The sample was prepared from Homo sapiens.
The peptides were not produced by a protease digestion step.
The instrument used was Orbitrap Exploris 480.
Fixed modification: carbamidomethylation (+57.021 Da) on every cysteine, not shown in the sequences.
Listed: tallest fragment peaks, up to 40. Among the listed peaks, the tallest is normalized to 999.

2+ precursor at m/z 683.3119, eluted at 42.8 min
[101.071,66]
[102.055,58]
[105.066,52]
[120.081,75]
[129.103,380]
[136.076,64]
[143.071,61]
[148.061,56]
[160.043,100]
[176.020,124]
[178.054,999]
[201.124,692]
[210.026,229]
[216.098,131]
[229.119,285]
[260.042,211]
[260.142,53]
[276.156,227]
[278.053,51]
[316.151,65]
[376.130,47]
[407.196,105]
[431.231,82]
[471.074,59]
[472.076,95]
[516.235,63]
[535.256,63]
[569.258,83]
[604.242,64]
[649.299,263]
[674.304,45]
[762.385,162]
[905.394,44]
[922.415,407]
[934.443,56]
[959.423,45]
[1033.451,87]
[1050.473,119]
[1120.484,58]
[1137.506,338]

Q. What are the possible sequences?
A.
1. DLSQCINQMKE	99%

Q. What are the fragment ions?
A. 201.124 = a2; 922.415 = y7; 1137.506 = y9; 229.119 = b2; 649.299 = y5; 276.156 = y2; 762.385 = y6; 216.098 = int(SQ); 1050.473 = y8; 407.196 = y3; 1033.451 = y8-17; 569.258 = y9(2+); 101.071 = immonium Q; 316.151 = b3; 604.242 = b5; 535.256 = y4; 1120.484 = y9-17; 102.055 = immonium E; 148.061 = y1; 260.142 = int(MK); 376.130 = int(SQC); 959.423 = b8; 674.304 = precursor-18(2+); 905.394 = y7-17

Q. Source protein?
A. Golgi membrane protein 1 (GOLM1, Q8NBJ4), residues 155 to 165.

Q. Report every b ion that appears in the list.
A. b2, b3, b5 and b8.

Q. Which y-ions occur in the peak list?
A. y1, y2, y3, y4, y5, y6, y7, y8 and y9.

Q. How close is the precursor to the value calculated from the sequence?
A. The calculated m/z equals 683.3105; accordingly, the error equals +2.1 ppm.